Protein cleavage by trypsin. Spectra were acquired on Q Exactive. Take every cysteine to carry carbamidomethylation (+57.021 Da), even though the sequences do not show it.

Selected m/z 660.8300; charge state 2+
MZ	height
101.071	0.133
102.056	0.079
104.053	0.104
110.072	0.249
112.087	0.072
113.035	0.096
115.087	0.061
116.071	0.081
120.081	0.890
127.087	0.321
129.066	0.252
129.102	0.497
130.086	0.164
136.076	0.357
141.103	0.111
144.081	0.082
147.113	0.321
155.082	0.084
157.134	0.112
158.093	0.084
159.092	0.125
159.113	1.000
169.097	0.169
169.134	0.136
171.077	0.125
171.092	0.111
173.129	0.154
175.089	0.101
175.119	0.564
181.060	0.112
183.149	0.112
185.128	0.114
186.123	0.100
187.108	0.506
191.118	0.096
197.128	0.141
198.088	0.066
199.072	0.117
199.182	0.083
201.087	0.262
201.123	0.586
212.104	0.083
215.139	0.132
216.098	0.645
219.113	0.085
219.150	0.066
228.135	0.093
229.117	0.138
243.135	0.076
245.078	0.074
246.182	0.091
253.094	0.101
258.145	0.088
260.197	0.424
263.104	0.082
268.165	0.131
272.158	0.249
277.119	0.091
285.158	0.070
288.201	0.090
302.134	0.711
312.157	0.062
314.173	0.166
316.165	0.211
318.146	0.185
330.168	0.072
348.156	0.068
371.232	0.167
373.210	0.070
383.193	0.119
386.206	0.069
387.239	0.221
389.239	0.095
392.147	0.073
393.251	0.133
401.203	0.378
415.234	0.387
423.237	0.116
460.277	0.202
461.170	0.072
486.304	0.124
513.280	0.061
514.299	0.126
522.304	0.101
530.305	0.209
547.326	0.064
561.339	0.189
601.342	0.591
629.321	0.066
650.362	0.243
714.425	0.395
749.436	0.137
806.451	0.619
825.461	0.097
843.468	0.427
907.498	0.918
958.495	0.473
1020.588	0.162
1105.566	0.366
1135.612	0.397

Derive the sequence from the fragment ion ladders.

Neutral precursor mass: 1319.645 Da, from m/z 660.8300 at charge 2+.

Start at 19.018 (water plus a proton) and follow the y series from the C-terminus:
y1 175.119: +156.101 = R
y2 288.201: +113.082 = L/I
y4 530.305: +242.104 = a gap that may be N + Q (this step gives no order)
y5 601.342: +71.037 = A
y6 714.425: +113.083 = L/I
y7 843.468: +129.043 = E
y8 958.495: +115.027 = D
y9 1105.566: +147.071 = F
From the end of the y ladder to the whole peptide (MH+): 215.09 = a gap that may be N + T, or Q + S (this step gives no order)

The steps fix [gap 215.09]FDELA[gap 242.104]LR, where a mass stands for residues that they leave open. L = Leu or Ile.

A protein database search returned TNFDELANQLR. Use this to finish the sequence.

215.09 = TN (calculated 215.091)
242.104 = NQ (calculated 242.102)
The peptide's calculated mass is 1319.647 Da.

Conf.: very strong, 99%
Ions assigned:
175.119 y1
288.201 y2
530.305 y4
601.342 y5
714.425 y6
843.468 y7
958.495 y8
1105.566 y9
216.098 b2
158.093 y1-NH3
513.280 y4-NH3
825.461 y7-H2O
198.088 b2-H2O
199.072 b2-NH3
461.170 b4-NH3
314.173 int ELA
392.147 int FDE
101.071 immonium Q
102.056 immonium E
112.087 immonium R-NH3
120.081 immonium F